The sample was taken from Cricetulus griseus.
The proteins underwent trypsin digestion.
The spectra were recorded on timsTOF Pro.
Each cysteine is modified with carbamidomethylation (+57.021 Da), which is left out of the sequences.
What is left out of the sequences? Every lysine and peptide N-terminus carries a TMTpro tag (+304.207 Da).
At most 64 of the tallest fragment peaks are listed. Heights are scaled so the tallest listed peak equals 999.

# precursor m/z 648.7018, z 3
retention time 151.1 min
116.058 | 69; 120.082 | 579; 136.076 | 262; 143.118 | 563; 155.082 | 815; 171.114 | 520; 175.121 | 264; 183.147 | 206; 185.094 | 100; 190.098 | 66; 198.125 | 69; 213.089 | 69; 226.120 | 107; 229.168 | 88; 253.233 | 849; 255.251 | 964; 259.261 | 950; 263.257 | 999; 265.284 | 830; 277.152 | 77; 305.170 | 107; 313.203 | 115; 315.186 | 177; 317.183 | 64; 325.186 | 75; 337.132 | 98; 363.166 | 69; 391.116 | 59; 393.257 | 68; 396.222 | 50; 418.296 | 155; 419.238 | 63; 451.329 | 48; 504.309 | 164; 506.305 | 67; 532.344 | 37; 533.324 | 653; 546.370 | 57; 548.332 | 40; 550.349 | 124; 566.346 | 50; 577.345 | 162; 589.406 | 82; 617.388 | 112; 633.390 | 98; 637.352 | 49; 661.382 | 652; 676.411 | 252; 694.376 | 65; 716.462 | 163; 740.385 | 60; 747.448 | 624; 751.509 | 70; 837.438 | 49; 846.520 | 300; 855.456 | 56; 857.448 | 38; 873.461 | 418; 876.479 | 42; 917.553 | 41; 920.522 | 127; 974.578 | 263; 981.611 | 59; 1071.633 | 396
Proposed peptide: LDQPDPGAVAVAAIFR
Confidence: near certain, 99%
Share of listed intensity explained: 35%; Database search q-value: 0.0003; Measured neutral mass: 1943.084 Da; Order not fixed by the main ion series: P4-D5, A13-F15
Labelled peaks: b2+ 533.324; b3+ 661.382; y7+ 747.448; imm(F) 120.082; b5+ 873.461; y11+ 1071.633; y8+ 846.520; y1+ 175.121; y10+ 974.578; y6+ 676.411; y5+ 577.345; b1+ 418.296; int. PGA 226.120; a3+ 633.390; int. PGAV 325.186; y4+ 506.305; b5-H2O+ 855.456; int. PGAVA 396.222; y9+ 917.553